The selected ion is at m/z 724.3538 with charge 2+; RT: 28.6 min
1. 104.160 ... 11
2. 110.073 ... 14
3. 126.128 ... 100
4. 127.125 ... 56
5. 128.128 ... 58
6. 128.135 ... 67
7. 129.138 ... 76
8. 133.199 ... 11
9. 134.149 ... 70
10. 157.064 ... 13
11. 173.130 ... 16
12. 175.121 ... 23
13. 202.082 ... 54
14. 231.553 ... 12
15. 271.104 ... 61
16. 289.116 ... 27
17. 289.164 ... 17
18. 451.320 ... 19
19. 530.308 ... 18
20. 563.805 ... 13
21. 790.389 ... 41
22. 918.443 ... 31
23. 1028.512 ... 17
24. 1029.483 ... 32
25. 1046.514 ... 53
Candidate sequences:
1) SNSIQQMEQLNR	0.99
Modifications: none | Theoretical neutral mass: 1446.6885 Da | Bonds covered: 8 of 11 | Species: Mus musculus
What each peak is:
y(1): 175.12
y(2): 289.16
y(4): 530.31
y(6): 790.39
y(7): 918.44
y(8): 1046.51
b(2): 202.08
b(3): 289.12
y(8)-H2O: 1028.51
y(8)-NH3: 1029.48
b(3)-H2O: 271.10

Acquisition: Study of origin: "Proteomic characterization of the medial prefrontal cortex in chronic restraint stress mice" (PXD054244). The material is from Mus musculus. Conditions of this sample: material: medial prefrontal cortex. enzyme=trypsin. Acquired on Orbitrap Fusion Lumos.